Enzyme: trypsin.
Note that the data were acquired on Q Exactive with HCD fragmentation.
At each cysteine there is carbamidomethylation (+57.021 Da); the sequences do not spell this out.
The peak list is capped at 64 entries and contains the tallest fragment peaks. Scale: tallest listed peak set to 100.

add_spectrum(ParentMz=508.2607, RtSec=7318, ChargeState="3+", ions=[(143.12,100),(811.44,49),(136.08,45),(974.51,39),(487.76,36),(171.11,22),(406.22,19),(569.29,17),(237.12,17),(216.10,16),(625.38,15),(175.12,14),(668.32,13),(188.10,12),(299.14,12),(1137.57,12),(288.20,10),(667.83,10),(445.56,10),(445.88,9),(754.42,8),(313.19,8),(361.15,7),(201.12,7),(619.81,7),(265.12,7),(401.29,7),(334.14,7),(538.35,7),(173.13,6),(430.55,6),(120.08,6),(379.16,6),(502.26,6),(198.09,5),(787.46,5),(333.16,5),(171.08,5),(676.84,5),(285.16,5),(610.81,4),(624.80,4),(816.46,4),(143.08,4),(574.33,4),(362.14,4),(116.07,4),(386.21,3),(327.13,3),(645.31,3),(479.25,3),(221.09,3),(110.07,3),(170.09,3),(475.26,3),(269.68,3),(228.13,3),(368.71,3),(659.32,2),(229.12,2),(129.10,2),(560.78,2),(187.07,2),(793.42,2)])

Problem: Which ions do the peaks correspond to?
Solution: y1 (175.12), y2 (288.20), y3 (401.29), y4 (538.35), y4++ (269.68), y5 (625.38), y5++ (313.19), y6 (754.42), y7 (811.44), y7++ (406.22), y8 (974.51), y8++ (487.76), y9 (1137.57), y9++ (569.29), y10++ (619.81), y11++ (676.84), b2 (171.11), b3 (285.16), b4 (386.21), y6-H2O++ (368.71), y8-NH3++ (479.25), y9-NH3++ (560.78), y10-H2O++ (610.81), y11-H2O++ (667.83), y11-NH3++ (668.32), a2 (143.12), precursor-H2O+++ (502.26), internal-GE (187.07), internal-NT-CO (188.10), internal-NT-H2O (198.09), internal-NT (216.10), internal-YG (221.09), internal-LN (228.13), internal-TY-CO (237.12), internal-TY (265.12), internal-YY-CO (299.14), internal-YY (327.13), internal-NTY-H2O (361.15), internal-NTY (379.16), Imm-H (110.07), Imm-Y (136.08)

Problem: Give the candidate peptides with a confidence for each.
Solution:
1. GLNTYYGESHILR [0.99]

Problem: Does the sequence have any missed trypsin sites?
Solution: No, none.

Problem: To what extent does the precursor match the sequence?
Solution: The calculated m/z comes out at 508.2598, for an error of +1.8 ppm.